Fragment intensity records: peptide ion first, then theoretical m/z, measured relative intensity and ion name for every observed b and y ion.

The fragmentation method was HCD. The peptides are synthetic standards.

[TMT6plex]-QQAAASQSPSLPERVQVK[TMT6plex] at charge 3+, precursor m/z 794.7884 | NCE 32
358.229	100 b1
376.276	55 y1
429.790	57 y5^2+
475.344	21 y2
486.287	67 b2
542.837	29 y7^2+
557.324	50 b3
599.379	7 y8^2+
603.403	20 y3
628.362	49 b4
691.422	31 y10^2+
699.399	49 b5
702.471	22 y4
734.938	15 y11^2+
786.431	26 b6
798.967	10 y12^2+
840.947	11 b14^2+
842.483	24 y13^2+
858.572	5 y5
878.002	22 y14^2+
890.481	5 b15^2+
913.520	21 y15^2+
949.039	18 y16^2+
954.510	5 b16^2+
1001.521	28 b8
1004.045	7 b17^2+
1013.068	23 y17^2+
1084.668	16 y7
1185.606	6 b10
1298.690	8 b11
1381.836	7 y10

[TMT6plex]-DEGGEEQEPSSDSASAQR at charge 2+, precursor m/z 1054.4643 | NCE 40
175.119	46 y1
303.178	8 y2
345.197	69 b1
374.215	10 y3
461.247	10 y4
474.240	33 b2
531.261	15 b3
532.284	9 y5
588.283	17 b4
619.316	100 y6
717.325	34 b5
734.343	5 y7
821.375	5 y8
846.368	29 b6
908.407	3 y9
974.426	26 b7
1005.460	48 y10
1103.469	34 b8
1134.502	6 y11
1262.561	5 y12
1287.554	1 b10
1374.586	2 b11
1391.603	6 y13
1489.613	6 b12
1520.646	1 y14
1577.667	3 y15
1634.689	5 y16
1763.731	5 y17
1933.810	1 b17

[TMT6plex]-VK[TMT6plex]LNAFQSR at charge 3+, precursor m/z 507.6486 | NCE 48
175.119	61 y1
262.151	14 y2
329.239	30 b1
343.752	32 b2^2+
390.210	10 y3
400.294	26 b3^2+
457.315	100 b4^2+
492.834	28 b5^2+
537.278	9 y4
566.368	5 b6^2+
596.854	4 y8^2+
608.315	13 y5
686.497	2 b2
722.358	11 y6
835.442	8 y7
913.624	2 b4

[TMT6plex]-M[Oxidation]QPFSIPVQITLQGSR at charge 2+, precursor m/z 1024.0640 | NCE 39
175.119	25 y1
262.151	2 y2
319.172	12 y3
377.206	37 b1
447.231	12 y4
505.264	26 b2
560.315	14 y5
661.363	15 y6
749.385	4 b4
774.447	11 y7
836.417	10 b5
902.505	10 y8
949.501	21 b6
1001.574	6 y9
1098.627	100 y10
1145.623	4 b8
1211.711	16 y11
1298.743	14 y12
1445.811	4 y13
1542.864	43 y14
1670.922	5 y15

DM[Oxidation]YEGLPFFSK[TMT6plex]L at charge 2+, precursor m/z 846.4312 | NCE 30
263.070	14 b2
426.133	10 b3
484.294	6 y6^2+
489.360	4 y2
555.176	5 b4
576.392	9 y3
612.197	8 b5
723.460	5 y4
725.281	5 b6
870.529	3 y5
967.581	100 y6
1137.687	13 y8
1266.729	5 y9

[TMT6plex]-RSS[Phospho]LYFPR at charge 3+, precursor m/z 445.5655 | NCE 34
175.119	16 y1
193.639	14 b1^2+
210.124	2 y3^2+
237.155	9 b2^2+
272.172	34 y2
291.655	2 y4^2+
320.654	4 b3^2+
419.240	100 y3
458.728	5 b5^2+
532.262	2 b6^2+
582.303	27 y4
695.388	10 y5

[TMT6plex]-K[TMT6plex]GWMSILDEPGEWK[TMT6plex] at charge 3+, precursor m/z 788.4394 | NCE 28
376.276	12 y1
415.768	4 b3^2+
423.240	41 y5^2+
481.288	7 b4^2+
487.761	2 y6^2+
524.804	11 b5^2+
562.355	16 y2
581.346	31 b6^2+
601.816	2 y8^2+
637.888	32 b7^2+
691.398	4 y3
695.402	66 b8^2+
748.419	8 y4
759.923	100 b9^2+
808.450	5 b10^2+
836.960	4 b11^2+
845.472	45 y5
901.482	10 b12^2+
974.514	11 y6
994.521	2 b13^2+
1048.601	1 b5
1089.541	9 y7
1202.625	4 y8
1389.797	1 b8
1402.742	1 y10
1518.839	3 b9

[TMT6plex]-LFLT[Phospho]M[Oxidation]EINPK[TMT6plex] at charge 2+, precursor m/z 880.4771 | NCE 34
343.254	48 b1
376.276	16 y1
473.328	100 y2
490.323	41 b2
587.371	30 y3
603.407	28 b3
700.456	13 y4
829.498	10 y5
976.534	8 y6
1287.626	2 b8

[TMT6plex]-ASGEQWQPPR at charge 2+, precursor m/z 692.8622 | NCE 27
175.119	16 y1
272.172	10 y2
301.207	64 b1
369.224	100 y3
388.239	22 b2
445.261	4 b3
497.283	14 y4
574.303	48 b4
683.362	22 y5
702.362	43 b5
811.421	32 y6
888.441	21 b6
997.485	12 y8
1016.500	100 b7
1084.517	29 y9

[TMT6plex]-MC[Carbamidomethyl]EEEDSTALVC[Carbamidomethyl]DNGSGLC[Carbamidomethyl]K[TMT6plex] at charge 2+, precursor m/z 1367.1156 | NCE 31
361.211	11 b1
376.276	20 y1
536.306	26 y2
650.284	17 b3
706.412	17 y4
779.327	14 b4
850.465	29 y6
908.369	23 b5
964.508	63 y7
1023.396	100 b6
1079.535	20 y8
1110.428	11 b7
1211.476	23 b8
1239.566	80 y9
1282.513	34 b9
1338.634	34 y10
1395.597	43 b10
1451.718	20 y11
1494.665	43 b11
1522.755	20 y12
1710.835	26 y14
1769.723	23 b13

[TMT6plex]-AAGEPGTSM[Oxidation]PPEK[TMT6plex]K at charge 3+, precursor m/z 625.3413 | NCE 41
252.689	2 y2^2+
301.207	11 b1
365.737	33 y4^2+
372.244	8 b2
414.263	54 y5^2+
429.266	10 b3
504.371	26 y2
558.308	100 b4
633.413	15 y3
655.361	3 b5
712.383	15 b6
730.466	50 y4
813.430	9 b7
827.519	40 y5
864.456	2 b13^2+
900.462	18 b8
1047.498	3 b9